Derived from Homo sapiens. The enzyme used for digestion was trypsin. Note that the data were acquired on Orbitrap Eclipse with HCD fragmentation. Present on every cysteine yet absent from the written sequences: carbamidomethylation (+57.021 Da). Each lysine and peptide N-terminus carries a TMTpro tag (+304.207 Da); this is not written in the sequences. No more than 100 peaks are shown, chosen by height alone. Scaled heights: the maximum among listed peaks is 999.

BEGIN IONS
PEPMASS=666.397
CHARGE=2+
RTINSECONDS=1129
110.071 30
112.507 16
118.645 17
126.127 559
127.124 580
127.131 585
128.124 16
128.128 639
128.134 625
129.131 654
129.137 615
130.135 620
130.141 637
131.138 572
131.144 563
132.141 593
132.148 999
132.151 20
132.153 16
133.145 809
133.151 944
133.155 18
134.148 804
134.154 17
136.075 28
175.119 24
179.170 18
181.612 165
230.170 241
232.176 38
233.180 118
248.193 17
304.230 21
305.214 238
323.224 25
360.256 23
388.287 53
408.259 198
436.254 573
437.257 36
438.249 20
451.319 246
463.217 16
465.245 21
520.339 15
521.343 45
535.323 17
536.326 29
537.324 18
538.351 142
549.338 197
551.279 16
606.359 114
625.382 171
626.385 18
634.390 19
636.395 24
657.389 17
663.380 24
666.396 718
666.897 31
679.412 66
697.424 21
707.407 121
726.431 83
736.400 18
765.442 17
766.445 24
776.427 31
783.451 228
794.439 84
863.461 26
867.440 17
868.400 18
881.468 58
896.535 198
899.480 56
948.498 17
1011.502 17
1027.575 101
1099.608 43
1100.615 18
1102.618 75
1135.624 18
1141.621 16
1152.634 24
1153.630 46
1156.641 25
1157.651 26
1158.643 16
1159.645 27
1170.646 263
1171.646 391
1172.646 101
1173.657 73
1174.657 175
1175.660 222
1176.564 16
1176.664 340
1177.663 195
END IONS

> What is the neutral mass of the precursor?
Multiplying (m/z − 1.00728) by 2 gives a neutral mass of 1330.779 Da.

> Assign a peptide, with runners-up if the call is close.
MLGTSSK
ID confidence: 0.99

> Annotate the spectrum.
reporter 126.127, reporter 127.124, reporter 127.131, reporter 128.124, reporter 128.128, reporter 128.134, reporter 129.131, reporter 129.137, reporter 130.135, reporter 130.141, reporter 131.138, reporter 131.144, reporter 132.141, reporter 132.148, reporter 132.151, reporter 132.153, reporter 133.145, reporter 133.151, reporter 133.155, reporter 134.148, reporter 134.154, intact tag 305.214, a1 408.259, b1 436.254, b1+i 437.257, y1 451.319, y2-H2O 520.339, a2 521.343, y2 538.351, b2 549.338, b3 606.359, y3 625.382, y3+i 626.385, precursor-H2O²⁺ 657.389, precursor²⁺ 666.396, precursor²⁺+i 666.897, a4 679.412, b4 707.407, y4 726.431, y5-H2O 765.442, a5 766.445, b5-H2O 776.427, y5 783.451, b5 794.439, b6-H2O 863.461, b6 881.468, y6 896.535

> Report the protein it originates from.
Centriolar coiled-coil protein of 110 kDa (CCP110, O43303), residues 633 to 639.

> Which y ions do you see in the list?
y1, y2, y3, y4, y5 and y6.

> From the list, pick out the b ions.
b1, b2, b3, b4, b5 and b6.